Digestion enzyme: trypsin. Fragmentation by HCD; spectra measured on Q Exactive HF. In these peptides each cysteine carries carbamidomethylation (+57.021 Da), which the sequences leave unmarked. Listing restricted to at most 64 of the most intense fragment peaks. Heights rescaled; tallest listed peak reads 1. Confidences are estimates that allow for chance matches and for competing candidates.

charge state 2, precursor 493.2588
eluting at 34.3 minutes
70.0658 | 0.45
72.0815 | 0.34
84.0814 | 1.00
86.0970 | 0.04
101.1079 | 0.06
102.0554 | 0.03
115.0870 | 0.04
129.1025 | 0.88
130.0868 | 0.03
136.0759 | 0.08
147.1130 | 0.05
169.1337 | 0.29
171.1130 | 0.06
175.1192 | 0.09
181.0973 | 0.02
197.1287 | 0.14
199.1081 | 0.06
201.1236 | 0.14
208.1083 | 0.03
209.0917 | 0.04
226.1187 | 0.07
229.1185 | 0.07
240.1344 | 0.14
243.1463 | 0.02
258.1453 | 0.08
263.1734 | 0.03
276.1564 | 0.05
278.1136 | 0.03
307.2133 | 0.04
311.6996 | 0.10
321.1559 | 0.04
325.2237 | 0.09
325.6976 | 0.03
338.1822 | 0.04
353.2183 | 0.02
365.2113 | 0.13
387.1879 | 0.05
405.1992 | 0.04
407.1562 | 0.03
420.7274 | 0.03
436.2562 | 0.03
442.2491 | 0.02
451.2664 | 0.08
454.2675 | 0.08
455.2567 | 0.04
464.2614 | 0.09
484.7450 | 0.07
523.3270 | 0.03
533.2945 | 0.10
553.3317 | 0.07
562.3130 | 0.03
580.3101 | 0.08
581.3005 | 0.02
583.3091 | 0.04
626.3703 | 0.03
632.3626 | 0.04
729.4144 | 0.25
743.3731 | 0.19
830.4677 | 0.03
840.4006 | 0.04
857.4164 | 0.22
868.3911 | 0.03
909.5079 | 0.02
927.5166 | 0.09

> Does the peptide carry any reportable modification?
No reportable modification.

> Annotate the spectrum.
K-NH3 immonium	84.08
L/I immonium	86.10
a1	101.11
E immonium	102.06
Y immonium	136.08
y1	175.12
b2-NH3	226.12
b2	243.15
y2-NH3	321.16
y2	338.18
y3	451.27
p-NH3 2+	484.75
y4	580.31
y5	743.37
y6	857.42

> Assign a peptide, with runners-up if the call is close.
KNYEIYR, 99%

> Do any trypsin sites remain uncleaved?
Yes, 1: after K1.

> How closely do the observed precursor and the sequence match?
With a calculated m/z of 493.2587, the error comes to +0.2 ppm.